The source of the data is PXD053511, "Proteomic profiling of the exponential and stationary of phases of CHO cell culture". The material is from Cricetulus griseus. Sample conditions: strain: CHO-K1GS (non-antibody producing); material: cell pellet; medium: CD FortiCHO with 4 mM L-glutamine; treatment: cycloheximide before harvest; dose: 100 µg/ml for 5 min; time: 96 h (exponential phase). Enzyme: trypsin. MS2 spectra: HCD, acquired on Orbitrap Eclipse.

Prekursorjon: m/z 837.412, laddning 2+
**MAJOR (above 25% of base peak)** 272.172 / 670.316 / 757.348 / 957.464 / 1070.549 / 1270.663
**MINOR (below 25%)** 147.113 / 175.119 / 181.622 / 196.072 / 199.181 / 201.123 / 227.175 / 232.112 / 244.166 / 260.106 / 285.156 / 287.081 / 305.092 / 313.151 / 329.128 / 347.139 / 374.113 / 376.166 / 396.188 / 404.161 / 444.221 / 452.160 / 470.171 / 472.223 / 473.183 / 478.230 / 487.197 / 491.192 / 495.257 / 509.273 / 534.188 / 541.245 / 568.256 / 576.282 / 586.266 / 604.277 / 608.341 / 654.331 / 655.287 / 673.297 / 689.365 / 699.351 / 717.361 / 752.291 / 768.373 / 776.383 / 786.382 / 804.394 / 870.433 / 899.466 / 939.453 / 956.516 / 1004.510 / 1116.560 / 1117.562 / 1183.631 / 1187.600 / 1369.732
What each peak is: y_1+ +R 175.119; y_2+ +P 272.172; y_4+ +GD 444.221; y_6+ +PE 670.316; y_7+ +S 757.348; y_8+ +L 870.433; y_9+ +S 957.464; y_10+ +L 1070.549; y_11+ +L 1183.631; y_12+ +S 1270.663; y_13+ +V 1369.732; b_3+ +GSC[+57.0215] 305.092; b_4+ +V 404.161; b_5+ +S 491.192; b_6+ +L 604.277; b_7+ +L 717.361; b_8+ +S 804.394; b_10+ +LS 1004.510; y_9-H2O+ 939.453; b_3-H2O+ 287.081; b_5-H2O+ 473.183; b_6-H2O+ 586.266; b_7-H2O+ 699.351; b_8-H2O+ 786.382; b_9-H2O+ 899.466; a_4+ 376.166; a_6+ 576.282; a_7+ 689.365; internal-LL-CO 199.181; internal-SL 201.123; internal-LL 227.175; internal-C[+57.0215]V-CO 232.112; internal-C[+57.0215]V 260.106; internal-SC[+57.0215]V-H2O 329.128; internal-SC[+57.0215]V 347.139
Possible sequences:
1. GSC[+57.0215]VSLLSLSPEGDPR [99%]
Chemical formula: C69H116N20O26S
Matched intensity: 82%
Cleavages seen: 11 of 15
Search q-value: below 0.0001
Source protein: Endoglin (Eng, A0A8C2MBV1)
Position in protein: 524-539
Species: Cricetulus griseus
Measured neutral mass: 1672.809 Da